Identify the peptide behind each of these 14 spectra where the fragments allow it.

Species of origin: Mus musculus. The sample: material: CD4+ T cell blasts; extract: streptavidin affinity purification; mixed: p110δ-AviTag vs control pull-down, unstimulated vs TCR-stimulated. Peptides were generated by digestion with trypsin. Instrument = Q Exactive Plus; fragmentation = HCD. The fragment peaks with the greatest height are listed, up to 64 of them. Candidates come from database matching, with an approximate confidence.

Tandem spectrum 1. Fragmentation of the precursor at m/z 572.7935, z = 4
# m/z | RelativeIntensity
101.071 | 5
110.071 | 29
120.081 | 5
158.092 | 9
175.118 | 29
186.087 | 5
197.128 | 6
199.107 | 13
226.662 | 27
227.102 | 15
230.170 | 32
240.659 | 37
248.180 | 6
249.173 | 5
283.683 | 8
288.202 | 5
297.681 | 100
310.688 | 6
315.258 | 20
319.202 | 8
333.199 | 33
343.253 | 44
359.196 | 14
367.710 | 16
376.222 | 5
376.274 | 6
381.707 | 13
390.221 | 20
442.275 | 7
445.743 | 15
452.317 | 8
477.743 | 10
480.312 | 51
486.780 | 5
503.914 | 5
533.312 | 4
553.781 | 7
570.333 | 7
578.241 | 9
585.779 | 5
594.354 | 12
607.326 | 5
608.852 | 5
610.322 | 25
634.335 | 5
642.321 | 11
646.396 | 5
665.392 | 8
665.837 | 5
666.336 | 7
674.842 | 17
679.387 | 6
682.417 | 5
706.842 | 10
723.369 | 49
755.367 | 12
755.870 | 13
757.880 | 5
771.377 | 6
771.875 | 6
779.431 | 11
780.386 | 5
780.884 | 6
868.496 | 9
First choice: (tmt)-IHNANPELTDGQIQAM(ox)LR and a sodium ion in place of a proton (+21.982 Da), position not fixed by the fragments
Certainty: probable
Protein match: Acetyl-CoA carboxylase 1 (Acaca, Q5SWU9)
Residues: 2231-2248
Interpreted peaks:
  101.071 Imm-Q
  110.071 Imm-H
  158.092 y1-NH3
  175.118 y1
  186.087 internal-NA
  199.107 internal-PE-CO
  227.102 internal-PE
  230.170 whole tag
  240.659 b2^2
  288.202 y2
  297.681 b3^2
  315.258 a1
  333.199 b4^2
  343.253 b1
  381.707 b5-NH3^2
  390.221 b5^2
  442.275 y4-CH4SO
  452.317 a2
  480.312 b2
  553.781 y10-CH4SO^2
  570.333 y5-CH4SO
  578.241 internal-PELTD(na)
  585.779 y10^2
  594.354 b3
  610.322 y11-CH4SO^2
  634.335 y5
  642.321 y11^2
  665.392 b4
  674.842 y12-CH4SO^2
  706.842 y12^2
  723.369 y13-CH4SO^2
  755.367 y13^2
  755.870 y13^2 M+1
  771.377 b12^2
  771.875 b12^2 M+1
  779.431 b5
  868.496 y8-CH4SO

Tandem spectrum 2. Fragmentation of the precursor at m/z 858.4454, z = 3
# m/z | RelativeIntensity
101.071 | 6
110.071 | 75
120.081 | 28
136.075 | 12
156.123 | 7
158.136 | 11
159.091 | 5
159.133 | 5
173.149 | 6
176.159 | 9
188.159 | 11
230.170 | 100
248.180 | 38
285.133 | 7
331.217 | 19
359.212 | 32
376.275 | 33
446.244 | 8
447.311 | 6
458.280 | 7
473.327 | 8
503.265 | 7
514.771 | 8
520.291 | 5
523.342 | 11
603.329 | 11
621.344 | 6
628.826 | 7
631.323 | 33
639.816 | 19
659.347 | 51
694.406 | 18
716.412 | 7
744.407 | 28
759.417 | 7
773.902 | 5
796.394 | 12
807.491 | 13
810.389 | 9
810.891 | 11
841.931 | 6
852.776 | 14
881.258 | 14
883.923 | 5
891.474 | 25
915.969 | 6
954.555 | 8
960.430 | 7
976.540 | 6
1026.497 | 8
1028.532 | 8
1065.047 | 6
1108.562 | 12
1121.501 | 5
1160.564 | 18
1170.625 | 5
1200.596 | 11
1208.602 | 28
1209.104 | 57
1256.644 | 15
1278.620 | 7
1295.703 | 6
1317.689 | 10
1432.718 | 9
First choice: none found

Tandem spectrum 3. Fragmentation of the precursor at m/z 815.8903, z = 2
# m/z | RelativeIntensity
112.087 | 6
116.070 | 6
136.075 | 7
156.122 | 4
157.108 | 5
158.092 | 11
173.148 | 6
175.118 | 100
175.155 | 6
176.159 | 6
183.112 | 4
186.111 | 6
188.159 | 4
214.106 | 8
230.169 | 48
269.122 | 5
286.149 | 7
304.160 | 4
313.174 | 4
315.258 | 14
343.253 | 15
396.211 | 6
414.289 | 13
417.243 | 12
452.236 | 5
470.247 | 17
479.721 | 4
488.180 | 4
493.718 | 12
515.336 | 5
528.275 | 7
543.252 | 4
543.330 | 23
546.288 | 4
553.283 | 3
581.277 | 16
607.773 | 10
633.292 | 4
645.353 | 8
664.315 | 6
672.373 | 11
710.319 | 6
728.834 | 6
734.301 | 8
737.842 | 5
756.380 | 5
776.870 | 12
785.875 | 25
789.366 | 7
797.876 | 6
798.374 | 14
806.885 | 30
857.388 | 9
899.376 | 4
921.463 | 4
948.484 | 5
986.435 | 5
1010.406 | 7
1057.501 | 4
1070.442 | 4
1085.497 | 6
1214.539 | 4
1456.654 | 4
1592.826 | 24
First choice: (tmt)-IAEEFEVELER with a calcium ion in place of two protons (+37.947 Da); the site is not settled
Certainty: probable
Interpreted peaks:
  112.087 Imm-R-NH3
  157.108 y1-H2O
  158.092 y1-NH3
  175.118 y1
  230.169 whole tag
  286.149 y2-H2O
  304.160 y2
  315.258 a1
  343.253 b1
  414.289 b2
  417.243 y3
  515.336 a3
  528.275 y4-H2O
  543.330 b3
  546.288 y4
  645.353 y5
  710.319 b4
  756.380 y6-H2O
  806.885 parent-H2O^2
  857.388 b5
  921.463 y7
  986.435 b6
  1057.501 a7
  1070.442 y8-H2O
  1085.497 b7
  1214.539 b8
  1456.654 b10

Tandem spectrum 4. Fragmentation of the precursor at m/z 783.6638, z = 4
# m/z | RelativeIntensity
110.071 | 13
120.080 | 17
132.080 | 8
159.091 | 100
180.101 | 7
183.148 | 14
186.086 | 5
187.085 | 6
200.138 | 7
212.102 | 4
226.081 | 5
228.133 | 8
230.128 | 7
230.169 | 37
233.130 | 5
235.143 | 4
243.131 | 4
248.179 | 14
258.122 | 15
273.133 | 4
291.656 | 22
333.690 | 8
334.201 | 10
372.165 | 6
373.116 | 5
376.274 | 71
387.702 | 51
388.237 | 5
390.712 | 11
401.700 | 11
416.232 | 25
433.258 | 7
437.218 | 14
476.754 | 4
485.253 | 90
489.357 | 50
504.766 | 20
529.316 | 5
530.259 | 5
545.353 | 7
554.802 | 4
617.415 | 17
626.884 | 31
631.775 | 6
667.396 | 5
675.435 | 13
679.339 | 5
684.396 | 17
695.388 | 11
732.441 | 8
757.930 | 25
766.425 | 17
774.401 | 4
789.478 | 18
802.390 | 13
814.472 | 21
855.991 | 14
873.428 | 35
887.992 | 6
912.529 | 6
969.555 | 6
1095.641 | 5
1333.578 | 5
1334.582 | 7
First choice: (tmt)-ADC(cam)P(ox)IAWANLM(ox)LFDYK(tmt)DQLK(tmt)
Certainty: likely
Interpreted peaks:
  120.080 Imm-F
  159.091 Imm-W
  186.086 internal-AN
  200.138 internal-NL-CO
  228.133 internal-NL
  230.128 internal-AW-CO
  230.169 whole tag
  258.122 internal-AW
  372.165 internal-WAN
  376.274 y1
  388.237 a2
  416.232 b2
  489.357 y2
  545.353 y5^2
  617.415 y3
  626.884 y6^2
  684.396 y7^2
  732.441 y4
  757.930 y8^2
  774.401 a5
  802.390 b5
  814.472 y9^2
  855.991 y10-CH4SO^2
  873.428 b6
  887.992 y10^2

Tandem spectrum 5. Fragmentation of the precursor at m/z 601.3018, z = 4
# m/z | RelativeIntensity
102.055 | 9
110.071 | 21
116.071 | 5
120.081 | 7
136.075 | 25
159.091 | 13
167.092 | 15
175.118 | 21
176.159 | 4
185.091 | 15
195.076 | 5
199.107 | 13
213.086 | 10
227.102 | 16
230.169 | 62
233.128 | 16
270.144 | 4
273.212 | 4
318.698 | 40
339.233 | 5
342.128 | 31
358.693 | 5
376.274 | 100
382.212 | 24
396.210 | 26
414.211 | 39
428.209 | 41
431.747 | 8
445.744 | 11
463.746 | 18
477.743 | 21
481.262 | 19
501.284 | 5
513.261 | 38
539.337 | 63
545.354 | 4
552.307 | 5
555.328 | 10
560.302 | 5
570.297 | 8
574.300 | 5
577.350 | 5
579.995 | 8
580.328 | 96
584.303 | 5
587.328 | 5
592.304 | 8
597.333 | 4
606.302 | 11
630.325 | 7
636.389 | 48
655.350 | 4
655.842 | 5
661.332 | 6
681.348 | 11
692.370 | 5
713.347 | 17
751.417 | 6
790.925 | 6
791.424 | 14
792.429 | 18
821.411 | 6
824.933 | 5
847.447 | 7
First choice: (tmt)-HM(ox)FH(cam)VAWVDPEDPYK(tmt)
Certainty: likely
Alternative assignments: (tmt)-H(cam)M(ox)FHVAWVDPEDPYK(tmt) (unlikely)
Interpreted peaks under the best match:
  102.055 Imm-E
  110.071 Imm-H
  120.081 Imm-F
  136.075 Imm-Y
  159.091 Imm-W
  185.091 internal-DP-CO
  199.107 internal-PE-CO
  213.086 internal-DP
  227.102 internal-PE
  230.169 whole tag
  318.698 y3^2
  339.233 a1
  342.128 internal-DPE
  376.274 y1
  428.209 b4^2
  477.743 b5^2
  513.261 b6^2
  539.337 y2
  597.333 b3-CH4SO
  606.302 b7^2
  636.389 y3
  661.332 b3
  713.347 b9^2
  751.417 y4

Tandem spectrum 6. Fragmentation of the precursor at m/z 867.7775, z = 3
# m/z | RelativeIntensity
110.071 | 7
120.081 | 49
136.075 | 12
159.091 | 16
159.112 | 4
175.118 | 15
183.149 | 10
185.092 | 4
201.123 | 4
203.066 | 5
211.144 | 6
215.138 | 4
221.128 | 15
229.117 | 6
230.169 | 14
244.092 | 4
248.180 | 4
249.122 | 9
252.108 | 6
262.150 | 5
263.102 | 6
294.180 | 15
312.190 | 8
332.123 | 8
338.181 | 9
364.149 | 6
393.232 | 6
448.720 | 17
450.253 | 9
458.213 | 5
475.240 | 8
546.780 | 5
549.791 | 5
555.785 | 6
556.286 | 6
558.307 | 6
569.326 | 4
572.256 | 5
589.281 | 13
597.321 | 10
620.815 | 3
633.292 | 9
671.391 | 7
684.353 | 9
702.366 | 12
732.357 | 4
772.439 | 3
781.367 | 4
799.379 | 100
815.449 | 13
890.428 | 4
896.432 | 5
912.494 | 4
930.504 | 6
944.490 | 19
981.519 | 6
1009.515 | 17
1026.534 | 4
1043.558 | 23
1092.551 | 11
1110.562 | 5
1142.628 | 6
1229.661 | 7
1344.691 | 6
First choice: (tmt)-YGFSDPLTFN(deam)SVVELINHYR
Certainty: likely
Alternative assignments: (tmt)-YGFSDPLTFNSVVELINHYR picked at isotope +1 (unlikely)
Protein match: Phosphatidylinositol 3-kinase regulatory subunit alpha (Pik3r1, P26450)
Residues: 390-409
Interpreted peaks under the best match:
  110.071 Imm-H
  120.081 Imm-F
  136.075 Imm-Y
  175.118 y1
  183.149 internal-PL-CO
  201.123 internal-VE-CO
  203.066 internal-SD
  211.144 internal-PL
  215.138 internal-LT
  221.128 internal-TF-CO
  229.117 internal-VE
  230.169 whole tag
  249.122 internal-TF
  252.108 internal-NH
  263.102 internal-FN(deam)
  294.180 internal-PLT-H2O
  312.190 internal-PLT
  338.181 y2
  364.149 internal-TFN(deam)
  393.232 b1
  450.253 b2
  458.213 y3-NH3
  475.240 y3
  569.326 a3
  572.256 y4-NH3
  589.281 y4
  597.321 b3
  684.353 b4
  702.366 y5
  781.367 b5-H2O
  799.379 b5
  815.449 y6
  896.432 b6
  944.490 y7
  981.519 a7
  1009.515 b7
  1026.534 y8-NH3
  1043.558 y8
  1092.551 b8-H2O
  1110.562 b8
  1142.628 y9
  1229.661 y10
  1344.691 y11

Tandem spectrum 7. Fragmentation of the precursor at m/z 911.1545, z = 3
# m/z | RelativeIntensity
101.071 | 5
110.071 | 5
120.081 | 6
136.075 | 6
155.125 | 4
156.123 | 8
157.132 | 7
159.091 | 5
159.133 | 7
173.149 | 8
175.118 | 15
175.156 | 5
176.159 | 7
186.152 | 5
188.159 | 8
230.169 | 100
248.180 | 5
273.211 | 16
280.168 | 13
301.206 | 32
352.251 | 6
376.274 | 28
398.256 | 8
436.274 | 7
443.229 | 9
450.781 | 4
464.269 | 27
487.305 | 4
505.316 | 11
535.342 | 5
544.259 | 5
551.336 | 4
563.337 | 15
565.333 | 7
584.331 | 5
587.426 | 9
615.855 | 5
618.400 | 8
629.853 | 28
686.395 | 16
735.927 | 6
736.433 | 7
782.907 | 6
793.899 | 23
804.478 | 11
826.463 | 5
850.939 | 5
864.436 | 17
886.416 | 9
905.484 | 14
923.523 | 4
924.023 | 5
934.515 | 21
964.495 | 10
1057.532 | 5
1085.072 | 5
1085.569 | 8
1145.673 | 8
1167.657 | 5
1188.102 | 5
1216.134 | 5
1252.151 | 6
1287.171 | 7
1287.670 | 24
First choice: (tmt)-AYVWDNNK(tmt)DLVEWLEK(tmt) with a sodium ion in place of a proton (+21.982 Da) (unlocalised)
Certainty: probable
Protein match: Acetyl-CoA carboxylase 1 (Acaca, Q5SWU9)
Residues: 2260-2275
Interpreted peaks:
  136.075 Imm-Y
  159.091 Imm-W
  230.169 whole tag
  273.211 a1
  301.206 b1
  376.274 y1
  436.274 a2
  464.269 b2
  487.305 y2-H2O
  505.316 y2
  535.342 a3
  563.337 b3
  618.400 y3
  793.899 b9^2
  804.478 y4
  864.436 b5
  905.484 parent-NH3^3
  934.515 y11^2
  964.495 b12^2
  1057.532 b13^2
  1085.072 y13^2
  1085.569 y13^2 M+1
  1145.673 y7
  1216.134 y15^2

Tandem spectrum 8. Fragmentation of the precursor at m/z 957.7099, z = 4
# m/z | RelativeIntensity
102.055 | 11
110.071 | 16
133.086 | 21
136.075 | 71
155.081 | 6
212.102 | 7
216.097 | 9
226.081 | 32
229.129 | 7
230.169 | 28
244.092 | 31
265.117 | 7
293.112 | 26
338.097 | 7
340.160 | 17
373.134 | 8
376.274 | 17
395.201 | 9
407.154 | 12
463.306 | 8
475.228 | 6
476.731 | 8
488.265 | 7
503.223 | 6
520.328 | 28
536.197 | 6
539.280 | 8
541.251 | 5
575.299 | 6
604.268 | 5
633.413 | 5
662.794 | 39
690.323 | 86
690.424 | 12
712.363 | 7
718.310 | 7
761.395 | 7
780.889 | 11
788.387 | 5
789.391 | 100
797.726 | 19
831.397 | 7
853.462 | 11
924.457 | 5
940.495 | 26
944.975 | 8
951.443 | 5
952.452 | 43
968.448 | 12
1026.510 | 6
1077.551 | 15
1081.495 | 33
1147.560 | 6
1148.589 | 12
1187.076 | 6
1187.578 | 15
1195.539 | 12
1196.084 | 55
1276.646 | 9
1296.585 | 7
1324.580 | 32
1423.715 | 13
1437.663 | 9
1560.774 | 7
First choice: (tmt)-SGNSDVYENEIPGGQYTNLHFQAHSM(diox)GLGSK(tmt)
Certainty: probable
Modifications: a TMT 6/10/11-plex tag on the N-terminus, dioxidation on M26 and a TMT 6/10/11-plex tag on K31
Interpreted peaks:
  102.055 Imm-E
  110.071 Imm-H
  136.075 Imm-Y
  155.081 internal-PG
  212.102 internal-PGG
  216.097 internal-TN
  226.081 internal-EN-H2O
  230.169 whole tag
  244.092 internal-EN
  265.117 internal-YT
  293.112 internal-YE
  340.160 internal-PGGQ
  373.134 internal-ENE
  376.274 y1
  407.154 internal-YEN
  463.306 y2
  488.265 b3
  503.223 internal-PGGQY
  520.328 y3
  536.197 internal-YENE
  539.280 y8^2
  575.299 b4
  604.268 internal-PGGQYT
  633.413 y4
  690.323 b5
  712.363 y11^2
  761.395 a6
  780.889 y12^2
  789.391 b6
  797.726 y20^3
  853.462 y6
  924.457 a7
  940.495 y7
  944.975 y15^2
  952.452 b7
  1026.510 y16^2
  1077.551 y8
  1081.495 b8
  1147.560 y19^2
  1148.589 y9
  1187.076 y20-H2O^2
  1187.578 y20-NH3^2
  1195.539 b9
  1196.084 y20^2
  1276.646 y10
  1296.585 a10
  1324.580 b10
  1423.715 y11
  1437.663 b11
  1560.774 y12

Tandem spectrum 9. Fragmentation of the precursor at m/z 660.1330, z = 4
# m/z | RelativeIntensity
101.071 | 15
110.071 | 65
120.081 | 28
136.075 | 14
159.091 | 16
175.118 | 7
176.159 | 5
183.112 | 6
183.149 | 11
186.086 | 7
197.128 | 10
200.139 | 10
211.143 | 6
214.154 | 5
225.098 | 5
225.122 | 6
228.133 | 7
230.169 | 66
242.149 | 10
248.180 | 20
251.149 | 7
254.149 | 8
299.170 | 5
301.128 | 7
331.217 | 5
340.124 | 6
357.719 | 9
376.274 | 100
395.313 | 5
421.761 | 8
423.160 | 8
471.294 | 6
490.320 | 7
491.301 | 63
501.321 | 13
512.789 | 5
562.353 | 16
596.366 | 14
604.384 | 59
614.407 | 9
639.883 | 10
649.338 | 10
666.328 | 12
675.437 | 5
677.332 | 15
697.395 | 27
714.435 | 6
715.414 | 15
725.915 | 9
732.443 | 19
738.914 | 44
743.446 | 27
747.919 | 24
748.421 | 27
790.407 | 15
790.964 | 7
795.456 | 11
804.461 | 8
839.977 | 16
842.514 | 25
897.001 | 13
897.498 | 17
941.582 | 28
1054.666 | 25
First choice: (tmt)-TGLIEVVLHSDTIANIQLN(deam)K(tmt)
Certainty: confident
Modifications: a TMT 6/10/11-plex tag on the N-terminus, deamidation on N19 and a TMT 6/10/11-plex tag on K20
Interpreted peaks:
  101.071 Imm-Q
  110.071 Imm-H
  186.086 internal-AN
  200.139 internal-NI-CO
  214.154 internal-IQ-CO
  225.098 internal-HS
  228.133 internal-NI
  230.169 whole tag
  242.149 internal-IQ
  251.149 internal-LH
  299.170 internal-IAN
  331.217 b1
  340.124 internal-HSD
  376.274 y1
  491.301 y2
  501.321 b3
  596.366 b9^2
  604.384 y3
  614.407 b4
  639.883 b10^2
  697.395 b11^2
  714.435 y4-H2O
  715.414 y4-NH3
  732.443 y4
  738.914 b12-H2O^2
  743.446 b5
  747.919 b12^2
  748.421 b12^2 M+1
  795.456 b13-H2O^2
  804.461 b13^2
  839.977 b14^2
  842.514 b6
  897.001 b15^2
  897.498 b15^2 M+1
  941.582 b7
  1054.666 b8

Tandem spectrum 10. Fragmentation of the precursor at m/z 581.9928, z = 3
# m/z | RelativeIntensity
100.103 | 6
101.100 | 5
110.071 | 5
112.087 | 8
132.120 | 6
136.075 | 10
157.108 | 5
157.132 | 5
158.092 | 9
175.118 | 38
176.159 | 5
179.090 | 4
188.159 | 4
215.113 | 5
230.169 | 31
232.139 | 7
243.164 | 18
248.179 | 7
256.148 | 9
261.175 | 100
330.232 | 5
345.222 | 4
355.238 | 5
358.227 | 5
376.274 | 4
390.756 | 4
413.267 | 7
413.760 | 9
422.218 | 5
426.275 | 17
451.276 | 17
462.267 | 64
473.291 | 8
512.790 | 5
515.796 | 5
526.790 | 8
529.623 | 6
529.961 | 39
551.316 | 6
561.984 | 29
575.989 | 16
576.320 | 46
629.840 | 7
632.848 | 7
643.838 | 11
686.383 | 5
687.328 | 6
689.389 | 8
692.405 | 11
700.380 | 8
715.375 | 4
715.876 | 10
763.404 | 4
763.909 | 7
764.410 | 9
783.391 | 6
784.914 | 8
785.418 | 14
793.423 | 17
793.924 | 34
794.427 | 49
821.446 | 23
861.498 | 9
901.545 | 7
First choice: (tmt)-QK(tmt)ADEAYLIGR plus a sodium ion in place of a proton (+21.982 Da), site not determined
Certainty: probable
Interpreted peaks:
  112.087 Imm-R-NH3
  136.075 Imm-Y
  157.108 y1-H2O
  158.092 y1-NH3
  175.118 y1
  215.113 y2-NH3
  230.169 whole tag
  232.139 y2
  330.232 a1
  345.222 y3
  358.227 b1
  422.218 y7^2
  451.276 b4^2
  526.790 b5^2
  575.989 parent-H2O^3
  576.320 parent-NH3^3
  643.838 b7^2
  692.405 y6
  700.380 b8^2
  901.545 b4

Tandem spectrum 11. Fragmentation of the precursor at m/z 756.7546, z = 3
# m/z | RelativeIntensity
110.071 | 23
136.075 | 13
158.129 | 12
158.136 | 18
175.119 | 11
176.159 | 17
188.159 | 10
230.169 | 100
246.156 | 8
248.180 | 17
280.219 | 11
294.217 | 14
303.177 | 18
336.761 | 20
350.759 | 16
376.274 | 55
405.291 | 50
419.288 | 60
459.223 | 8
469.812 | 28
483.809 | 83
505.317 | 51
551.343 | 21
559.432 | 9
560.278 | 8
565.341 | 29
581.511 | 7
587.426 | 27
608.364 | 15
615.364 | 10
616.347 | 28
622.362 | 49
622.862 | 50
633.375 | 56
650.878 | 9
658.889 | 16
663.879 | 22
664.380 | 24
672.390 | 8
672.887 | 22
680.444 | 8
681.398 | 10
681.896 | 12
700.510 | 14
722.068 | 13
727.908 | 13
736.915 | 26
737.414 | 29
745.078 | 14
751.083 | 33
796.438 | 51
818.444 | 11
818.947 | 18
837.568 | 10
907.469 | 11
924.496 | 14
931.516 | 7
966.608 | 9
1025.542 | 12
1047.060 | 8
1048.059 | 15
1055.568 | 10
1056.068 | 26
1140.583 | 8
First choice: not identified

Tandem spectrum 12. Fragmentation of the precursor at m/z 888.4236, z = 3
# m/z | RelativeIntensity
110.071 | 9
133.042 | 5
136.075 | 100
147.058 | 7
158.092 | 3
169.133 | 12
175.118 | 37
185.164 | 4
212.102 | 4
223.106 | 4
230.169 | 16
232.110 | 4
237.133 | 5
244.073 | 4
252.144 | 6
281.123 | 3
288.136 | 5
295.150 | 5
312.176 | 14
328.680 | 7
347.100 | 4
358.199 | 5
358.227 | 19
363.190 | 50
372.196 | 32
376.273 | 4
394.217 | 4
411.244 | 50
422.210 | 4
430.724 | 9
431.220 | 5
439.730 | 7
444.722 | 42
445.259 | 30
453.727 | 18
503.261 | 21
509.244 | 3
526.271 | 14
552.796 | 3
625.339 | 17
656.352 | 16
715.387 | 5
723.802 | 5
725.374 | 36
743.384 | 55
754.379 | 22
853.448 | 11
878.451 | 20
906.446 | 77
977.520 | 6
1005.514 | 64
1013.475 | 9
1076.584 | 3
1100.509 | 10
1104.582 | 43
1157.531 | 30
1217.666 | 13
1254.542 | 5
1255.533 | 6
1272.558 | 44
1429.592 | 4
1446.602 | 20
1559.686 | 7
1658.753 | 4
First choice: no reliable match

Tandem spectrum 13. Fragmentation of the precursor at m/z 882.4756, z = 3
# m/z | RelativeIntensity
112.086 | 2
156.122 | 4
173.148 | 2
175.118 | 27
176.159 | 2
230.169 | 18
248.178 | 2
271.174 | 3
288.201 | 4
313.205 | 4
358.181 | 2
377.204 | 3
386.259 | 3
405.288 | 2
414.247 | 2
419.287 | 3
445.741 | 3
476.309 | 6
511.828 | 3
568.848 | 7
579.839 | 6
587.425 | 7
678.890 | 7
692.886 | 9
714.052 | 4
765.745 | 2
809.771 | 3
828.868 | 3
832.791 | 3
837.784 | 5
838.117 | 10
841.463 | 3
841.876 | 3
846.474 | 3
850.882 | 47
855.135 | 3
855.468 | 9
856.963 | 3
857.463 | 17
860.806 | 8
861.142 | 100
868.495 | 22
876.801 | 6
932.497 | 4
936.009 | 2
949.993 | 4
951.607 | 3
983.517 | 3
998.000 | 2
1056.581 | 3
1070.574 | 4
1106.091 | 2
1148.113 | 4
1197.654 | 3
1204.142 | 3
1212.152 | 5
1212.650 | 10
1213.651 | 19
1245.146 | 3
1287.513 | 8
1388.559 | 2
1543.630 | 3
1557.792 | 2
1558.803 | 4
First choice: (tmt)-K(tmt)IHNANPELTDGQIQAM(ox)LR + a sodium ion in place of a proton (+21.982 Da) (site open)
Certainty: probable
Protein match: Acetyl-CoA carboxylase 1 (Acaca, Q5SWU9)
Residues: 2230-2248
Interpreted peaks:
  112.086 Imm-R-NH3
  175.118 y1
  230.169 whole tag
  271.174 y2-NH3
  288.201 y2
  419.287 b3^2
  476.309 b4^2
  511.828 b5^2
  568.848 b6^2
  587.425 b1
  692.886 b8^2
  857.463 b11^2
  861.142 parent-CH4SO^3
  868.495 y8-CH4SO
  876.801 parent-NH3^3
  932.497 y8
  951.607 b4
  983.517 y9-CH4SO
  1070.574 b15^2
  1106.091 b16^2
  1197.654 y11-CH4SO

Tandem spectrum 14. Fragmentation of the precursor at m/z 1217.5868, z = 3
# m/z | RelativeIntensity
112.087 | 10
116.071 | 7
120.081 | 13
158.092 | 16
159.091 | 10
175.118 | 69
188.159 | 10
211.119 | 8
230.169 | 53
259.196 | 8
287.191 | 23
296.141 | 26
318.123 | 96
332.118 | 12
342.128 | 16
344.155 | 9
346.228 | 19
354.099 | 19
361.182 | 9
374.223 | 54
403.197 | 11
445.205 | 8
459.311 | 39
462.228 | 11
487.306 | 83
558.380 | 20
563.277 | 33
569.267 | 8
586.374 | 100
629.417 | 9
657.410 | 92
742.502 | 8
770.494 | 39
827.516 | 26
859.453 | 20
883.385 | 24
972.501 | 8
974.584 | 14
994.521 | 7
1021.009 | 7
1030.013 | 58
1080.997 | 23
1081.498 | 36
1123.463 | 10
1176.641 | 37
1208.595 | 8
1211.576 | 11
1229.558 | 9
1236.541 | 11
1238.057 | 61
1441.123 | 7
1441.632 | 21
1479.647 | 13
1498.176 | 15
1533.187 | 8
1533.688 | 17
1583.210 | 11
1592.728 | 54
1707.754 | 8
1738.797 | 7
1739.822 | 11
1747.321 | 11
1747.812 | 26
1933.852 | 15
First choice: (tmt)-GSLVALGFSDGQEARPEDIGWLNGYN(-nh3)ETTGER
Certainty: unlikely
Alternative assignments: (tmt)-GSLVALGFSDGQEARPEDIGWLN(-nh3)GYNETTGER (unlikely)
Interpreted peaks under the best match:
  112.087 Imm-R-NH3
  120.081 Imm-F
  158.092 y1-NH3
  159.091 Imm-W
  175.118 y1
  230.169 whole tag
  259.196 a1
  287.191 b1
  342.128 internal-PED
  344.155 y3-NH3
  346.228 a2
  361.182 y3
  374.223 b2
  445.205 y4-NH3
  459.311 a3
  462.228 y4
  487.306 b3
  558.380 a4
  563.277 y5
  586.374 b4
  629.417 a5
  657.410 b5
  742.502 a6
  770.494 b6
  827.516 b7
  859.453 b15^2
  972.501 b17^2
  974.584 b8
  1021.009 b18-H2O^2
  1030.013 b18^2
  1080.997 y19^2
  1081.498 y19^2 M+1
  1123.463 y10
  1176.641 b10
  1211.576 parent-H2O^3
  1236.541 y11
  1238.057 y22^2
  1441.123 y26^2
  1441.632 y26^2 M+1
  1479.647 y13
  1533.187 y28^2
  1533.688 y28^2 M+1
  1592.728 y14
  1707.754 y15
  1933.852 y17